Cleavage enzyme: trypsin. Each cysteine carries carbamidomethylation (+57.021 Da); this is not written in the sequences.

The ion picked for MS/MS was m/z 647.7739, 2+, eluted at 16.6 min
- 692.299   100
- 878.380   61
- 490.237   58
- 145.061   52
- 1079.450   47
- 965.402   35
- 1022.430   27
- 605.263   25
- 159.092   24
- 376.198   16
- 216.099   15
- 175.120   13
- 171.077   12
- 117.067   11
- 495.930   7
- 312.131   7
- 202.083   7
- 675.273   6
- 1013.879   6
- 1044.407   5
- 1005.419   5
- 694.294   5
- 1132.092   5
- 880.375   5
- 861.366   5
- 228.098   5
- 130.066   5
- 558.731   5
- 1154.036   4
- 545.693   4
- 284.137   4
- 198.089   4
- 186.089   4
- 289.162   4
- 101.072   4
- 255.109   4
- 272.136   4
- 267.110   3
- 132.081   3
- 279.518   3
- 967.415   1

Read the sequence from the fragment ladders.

The precursor has m/z 647.7739 and charge 2+, which gives a neutral mass of 1293.533 Da.

y ions in order from the C-terminus, measured from water plus a proton (19.018):
y1 175.120: +156.102 = R
y2 289.162: +114.042 = N
y3 376.198: +87.036 = S
y4 490.237: +114.039 = N
y5 605.263: +115.026 = D
y6 692.299: +87.036 = S
y7 878.380: +186.081 = W
y8 965.402: +87.022 = S
y9 1022.430: +57.028 = G
y10 1079.450: +57.020 = G
Going from the last y ion to the whole peptide (MH+): 215.09 = a gap that fits N + T, or Q + S (order open)

b ladder, read from the N-terminal end, beginning with a proton (1.007):
b2 145.061: +144.054 = a gap that fits G + S (order open)
b3 216.099: +71.038 = A

Putting the steps together: [gap 144.054]AGGSWSDNSNR. This is not a full sequence.

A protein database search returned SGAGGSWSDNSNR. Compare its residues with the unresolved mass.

The gap of 144.054 is SG, calculated 144.053.
Its calculated mass is 1293.533 Da, and the precursor gives 1293.533.

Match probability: 99%
Ions assigned: 117.067 [a2], 145.061 [b2], 159.092 [Imm-W], 175.120 [y1], 186.089 [int(GAG)], 198.089 [b3-H2O], 202.083 [int(NS)], 216.099 [b3], 255.109 [b4-H2O], 272.136 [y2-NH3], 289.162 [y2], 312.131 [b5-H2O], 376.198 [y3], 490.237 [y4], 605.263 [y5], 675.273 [y6-NH3], 692.299 [y6], 861.366 [y7-NH3], 878.380 [y7], 965.402 [y8], 1005.419 [y9-NH3], 1022.430 [y9], 1079.450 [y10]